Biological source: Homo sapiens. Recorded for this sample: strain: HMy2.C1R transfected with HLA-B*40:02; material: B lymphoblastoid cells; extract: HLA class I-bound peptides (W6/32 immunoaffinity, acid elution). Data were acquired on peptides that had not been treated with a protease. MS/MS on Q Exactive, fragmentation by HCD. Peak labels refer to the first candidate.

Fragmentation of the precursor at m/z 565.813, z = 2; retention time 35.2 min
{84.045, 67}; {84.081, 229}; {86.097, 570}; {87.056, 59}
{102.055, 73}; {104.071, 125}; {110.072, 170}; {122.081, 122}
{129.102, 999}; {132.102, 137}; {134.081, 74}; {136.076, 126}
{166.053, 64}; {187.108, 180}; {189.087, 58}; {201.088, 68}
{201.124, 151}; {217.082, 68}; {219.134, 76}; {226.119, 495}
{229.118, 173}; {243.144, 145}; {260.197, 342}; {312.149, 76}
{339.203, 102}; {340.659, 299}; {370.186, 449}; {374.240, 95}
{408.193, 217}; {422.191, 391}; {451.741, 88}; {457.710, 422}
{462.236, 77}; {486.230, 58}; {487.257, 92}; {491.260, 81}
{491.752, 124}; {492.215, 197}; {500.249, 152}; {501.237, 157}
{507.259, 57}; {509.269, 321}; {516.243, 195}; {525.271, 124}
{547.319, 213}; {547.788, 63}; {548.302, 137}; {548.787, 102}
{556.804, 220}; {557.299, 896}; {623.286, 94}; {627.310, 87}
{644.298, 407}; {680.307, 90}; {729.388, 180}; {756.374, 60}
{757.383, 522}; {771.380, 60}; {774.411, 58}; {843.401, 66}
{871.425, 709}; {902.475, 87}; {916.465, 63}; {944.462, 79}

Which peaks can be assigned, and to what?
* 132.10 = y1 +L
* 260.20 = y2 +K
* 374.24 = y3 +N
* 516.24 = b4
* 644.30 = b5 +Q
* 757.38 = b6 +L
* 871.43 = b7 +N
* 370.19 = b6-H2O++
* 491.26 = b8-H2O++
* 491.75 = b8-NH3++
* 729.39 = a6
* 556.80 = precursor-H2O++
* 557.30 = precursor-NH3++
* 84.05 = E-H2O immonium
* 84.08 = K-NH3 immonium
* 86.10 = L/I immonium
* 87.06 = N immonium
* 102.06 = E immonium

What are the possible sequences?
RETEQLNKL
Assignment confidence: 99%